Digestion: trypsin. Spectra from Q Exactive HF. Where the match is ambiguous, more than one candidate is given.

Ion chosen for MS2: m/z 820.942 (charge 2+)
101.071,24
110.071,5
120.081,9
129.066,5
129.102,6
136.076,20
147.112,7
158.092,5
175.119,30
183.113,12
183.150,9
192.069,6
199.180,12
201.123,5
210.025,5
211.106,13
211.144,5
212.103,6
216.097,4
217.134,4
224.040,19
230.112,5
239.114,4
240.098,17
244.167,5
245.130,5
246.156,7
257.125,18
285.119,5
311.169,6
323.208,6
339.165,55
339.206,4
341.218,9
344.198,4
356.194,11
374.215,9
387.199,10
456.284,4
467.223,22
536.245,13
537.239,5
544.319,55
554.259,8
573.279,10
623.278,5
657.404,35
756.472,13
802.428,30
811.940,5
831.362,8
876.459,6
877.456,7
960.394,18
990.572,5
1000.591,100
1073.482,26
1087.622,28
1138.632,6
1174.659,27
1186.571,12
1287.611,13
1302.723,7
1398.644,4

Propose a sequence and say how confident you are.
(pyro)-QVQQSSPFVIGLQAR (almost certain)

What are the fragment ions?
101.07 is Q immonium | 120.08 is F immonium | 158.09 is y1-NH3 | 175.12 is y1 | 183.11 is a2 | 211.11 is b2 | 216.10 is int QS | 217.13 is int PF-CO | 245.13 is int PF | 246.16 is y2 | 257.13 is int QQ | 311.17 is a3 | 339.17 is b3 | 344.20 is int PFV | 356.19 is int VQQ | 374.22 is y3 | 467.22 is b4 | 536.25 is b5-H2O | 544.32 is y5 | 554.26 is b5 | 623.28 is b6-H2O | 657.40 is y6 | 756.47 is y7 | 811.94 is precursor-H2O²⁺ | 1000.59 is y9 | 1087.62 is y10 | 1174.66 is y11 | 1302.72 is y12